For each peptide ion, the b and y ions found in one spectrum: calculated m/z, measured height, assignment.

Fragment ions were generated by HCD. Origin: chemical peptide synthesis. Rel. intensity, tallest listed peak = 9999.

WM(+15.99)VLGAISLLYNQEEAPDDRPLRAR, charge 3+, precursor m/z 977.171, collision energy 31
[175.1190] 510 y1, [246.1561] 313 y2, [334.1220] 9999 b2, [384.7512] 1671 y6(2+),
[433.1904] 5976 b3, [442.2647] 2221 y7(2+), [546.2745] 877 b4, [548.3045] 243 y9(2+),
[583.8231] 583 y10(2+), [612.3940] 713 y5, [674.3331] 942 b6, [768.4951] 2130 y6,
[787.4171] 542 b7, [833.9164] 550 y14(2+), [883.5220] 2190 y7, [915.4481] 1031 y15(2+),
[1028.5321] 915 y17(2+), [1072.0482] 3835 y18(2+), [1128.5902] 2695 y19(2+), [1164.1088] 1492 y20(2+),
[1192.6195] 8388 y21(2+), [1249.1615] 5410 y22(2+), [1298.6957] 5834 y23(2+)

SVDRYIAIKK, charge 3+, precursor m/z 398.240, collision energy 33
[147.1128] 8930 y1, [187.1077] 3347 b2, [194.6496] 216 y3(2+), [229.6215] 698 b4(2+),
[230.1681] 702 y4(2+), [275.2078] 9999 y2, [286.7101] 89 y5(2+), [302.1347] 191 b3,
[311.1532] 254 b5(2+), [388.2918] 2274 y3, [446.2924] 2026 y7(2+), [458.2358] 6371 b4,
[459.3289] 6049 y4, [503.8058] 9027 y8(2+), [553.3400] 1976 y9(2+), [572.4130] 557 y5,
[621.2991] 4284 b5, [734.3832] 823 b6, [735.4763] 178 y6, [805.4203] 760 b7,
[918.5043] 111 b8

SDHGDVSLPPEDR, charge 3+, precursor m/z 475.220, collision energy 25
[175.1190] 472 y1, [258.6243] 334 y4(2+), [290.1459] 317 y2, [307.1506] 9999 y5(2+),
[340.1252] 56 b3, [349.6407] 61 b7(2+), [363.6927] 146 y6(2+), [406.1827] 220 b8(2+),
[419.1885] 73 y3, [454.7090] 49 b9(2+), [512.1736] 366 b5, [516.2413] 3911 y4,
[611.2420] 646 b6, [613.2940] 5971 y5, [698.2740] 2024 b7, [726.3781] 64 y6,
[811.3581] 1590 b8